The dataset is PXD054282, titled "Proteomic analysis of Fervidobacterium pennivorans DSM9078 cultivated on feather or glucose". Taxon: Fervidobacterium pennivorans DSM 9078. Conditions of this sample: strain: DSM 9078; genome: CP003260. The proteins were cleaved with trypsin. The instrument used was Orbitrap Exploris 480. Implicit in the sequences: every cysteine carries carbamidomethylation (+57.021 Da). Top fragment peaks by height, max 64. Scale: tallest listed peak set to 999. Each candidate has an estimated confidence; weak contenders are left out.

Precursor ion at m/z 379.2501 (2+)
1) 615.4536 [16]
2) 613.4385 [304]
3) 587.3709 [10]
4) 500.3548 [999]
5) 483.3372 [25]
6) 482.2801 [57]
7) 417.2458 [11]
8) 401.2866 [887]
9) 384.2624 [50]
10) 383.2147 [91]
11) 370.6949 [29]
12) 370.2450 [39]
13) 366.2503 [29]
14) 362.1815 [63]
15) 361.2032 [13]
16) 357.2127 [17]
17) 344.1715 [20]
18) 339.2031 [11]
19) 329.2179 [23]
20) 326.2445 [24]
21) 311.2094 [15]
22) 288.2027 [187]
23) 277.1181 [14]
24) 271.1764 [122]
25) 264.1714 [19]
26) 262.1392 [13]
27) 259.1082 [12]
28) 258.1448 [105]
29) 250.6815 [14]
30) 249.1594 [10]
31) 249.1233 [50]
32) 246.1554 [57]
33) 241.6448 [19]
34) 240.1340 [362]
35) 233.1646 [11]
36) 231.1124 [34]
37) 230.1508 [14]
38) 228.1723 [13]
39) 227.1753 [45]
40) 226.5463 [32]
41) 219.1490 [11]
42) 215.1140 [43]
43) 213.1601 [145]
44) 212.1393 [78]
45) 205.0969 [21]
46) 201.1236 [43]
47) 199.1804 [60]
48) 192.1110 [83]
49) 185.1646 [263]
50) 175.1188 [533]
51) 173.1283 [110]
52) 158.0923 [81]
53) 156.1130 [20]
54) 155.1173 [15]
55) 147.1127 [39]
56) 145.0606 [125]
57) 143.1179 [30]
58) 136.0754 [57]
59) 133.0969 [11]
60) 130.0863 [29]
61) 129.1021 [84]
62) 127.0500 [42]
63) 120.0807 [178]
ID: GSLVLIR
P(correct): 0.75
Alternatives: GSLVIIR [0.25]
Interpreted peaks under the best match:
- b2-18, 127.05
- b2, 145.06
- y1-17, 158.09
- internal-SL-28, 173.13
- y1, 175.12
- internal-LV-28, 185.16
- internal-LI-28, 199.18
- internal-SL, 201.12
- internal-LV, 213.16
- internal-LI, 227.18
- a3, 230.15
- b3-18, 240.13
- y4^2, 250.68
- b3, 258.14
- y2-17, 271.18
- y2, 288.20
- internal-LVL, 326.24
- a4, 329.22
- b4-18, 339.20
- b4, 357.21
- prec-18^2, 370.25
- y3-17, 384.26
- y3, 401.29
- y4, 500.35
- y5, 613.44